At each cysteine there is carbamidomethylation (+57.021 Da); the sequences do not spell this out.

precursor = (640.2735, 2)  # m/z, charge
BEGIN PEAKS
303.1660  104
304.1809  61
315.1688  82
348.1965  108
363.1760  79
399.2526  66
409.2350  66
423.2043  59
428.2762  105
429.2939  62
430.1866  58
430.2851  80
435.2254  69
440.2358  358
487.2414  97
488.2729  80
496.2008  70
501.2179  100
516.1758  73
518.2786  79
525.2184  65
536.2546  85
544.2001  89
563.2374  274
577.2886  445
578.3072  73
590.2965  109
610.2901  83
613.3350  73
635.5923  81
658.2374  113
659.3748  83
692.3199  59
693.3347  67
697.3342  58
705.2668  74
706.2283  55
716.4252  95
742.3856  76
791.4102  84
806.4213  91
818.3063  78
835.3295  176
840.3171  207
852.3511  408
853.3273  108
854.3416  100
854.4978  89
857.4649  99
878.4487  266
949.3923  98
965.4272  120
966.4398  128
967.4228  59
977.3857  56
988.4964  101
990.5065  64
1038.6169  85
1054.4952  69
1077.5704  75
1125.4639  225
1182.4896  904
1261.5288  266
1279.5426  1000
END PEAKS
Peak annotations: {"423.2043": "y3-NH3+", "440.2358": "y3+", "563.2374": "y8++", "577.2886": "y4+", "692.3199": "y5+", "835.3295": "y6-NH3+", "840.3171": "b7+", "852.3511": "y6+", "965.4272": "y7+", "1125.4639": "y8+", "1182.4896": "y9+", "1279.5426": "prec+"}
First choice: PGCLCDHHQR, probability 0.99
Chemical formula: C50H78N20O16S2 | Calculated monoisotopic mass: 1278.5346 Da | Precursor error: -1.7 ppm | Matched intensity: 48% | Cleavages seen: 7 of 9 | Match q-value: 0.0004 | Species: Mus musculus | Residues whose order the peaks leave open: H8-R10

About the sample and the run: The sample under study is from Mus musculus. Sample details: material: sperm from caudal epididymis; time: 8 weeks old; multiplexed genotypes: Tmem232 knockout and wild type. Proteolysis was carried out with trypsin. The spectra were recorded on timsTOF Pro. Fragments with a clear isotope pattern were recalculated as singly charged ions.